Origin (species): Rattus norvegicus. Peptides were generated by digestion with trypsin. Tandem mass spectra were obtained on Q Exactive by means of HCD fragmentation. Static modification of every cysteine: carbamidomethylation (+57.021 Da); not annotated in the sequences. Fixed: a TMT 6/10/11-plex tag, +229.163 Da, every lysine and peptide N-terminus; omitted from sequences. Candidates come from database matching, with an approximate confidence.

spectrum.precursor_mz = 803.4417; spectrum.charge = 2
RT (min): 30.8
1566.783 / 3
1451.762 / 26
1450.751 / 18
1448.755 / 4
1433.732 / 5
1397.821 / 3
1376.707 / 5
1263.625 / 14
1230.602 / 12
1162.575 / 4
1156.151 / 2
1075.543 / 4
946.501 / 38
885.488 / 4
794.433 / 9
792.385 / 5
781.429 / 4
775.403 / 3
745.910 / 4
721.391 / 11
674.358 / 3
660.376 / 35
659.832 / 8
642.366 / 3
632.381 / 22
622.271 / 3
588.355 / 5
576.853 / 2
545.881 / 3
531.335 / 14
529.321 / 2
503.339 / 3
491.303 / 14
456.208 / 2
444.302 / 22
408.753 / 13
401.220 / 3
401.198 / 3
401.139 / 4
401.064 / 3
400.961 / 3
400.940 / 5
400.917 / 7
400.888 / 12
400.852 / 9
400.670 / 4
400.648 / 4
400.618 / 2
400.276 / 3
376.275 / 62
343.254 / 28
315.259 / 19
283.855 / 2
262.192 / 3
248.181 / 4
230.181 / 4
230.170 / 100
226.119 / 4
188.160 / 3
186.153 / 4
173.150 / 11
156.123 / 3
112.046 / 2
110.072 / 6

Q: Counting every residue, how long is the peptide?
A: 10 amino acid residues.

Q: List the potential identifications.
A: LTSEPQTEDK (99%)

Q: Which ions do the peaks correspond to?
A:
m/z 376.275: y(1)
m/z 491.303: y(2)
m/z 721.391: y(4)
m/z 946.501: y(6)
m/z 1075.543: y(7)
m/z 1162.575: y(8)
m/z 1263.625: y(9)
m/z 343.254: b(1)
m/z 444.302: b(2)
m/z 531.335: b(3)
m/z 660.376: b(4)
m/z 885.488: b(6)
m/z 1230.602: b(9)
m/z 642.366: b(4)-H2O
m/z 315.259: a(1)
m/z 503.339: a(3)
m/z 632.381: a(4)
m/z 794.433: precursor-H2O 2+
m/z 226.119: int PQ
m/z 456.208: int EPQT
m/z 230.170: tag ion

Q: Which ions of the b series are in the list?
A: b1, b2, b3, b4, b6 and b9.

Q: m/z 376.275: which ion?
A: m/z 376.275 represents y(1), namely the last residue (K), charge 1+.

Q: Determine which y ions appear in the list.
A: y1, y2, y4, y6, y7, y8 and y9.

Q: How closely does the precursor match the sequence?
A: The theoretical value, m/z 803.4404, yields a relative error of +1.6 ppm.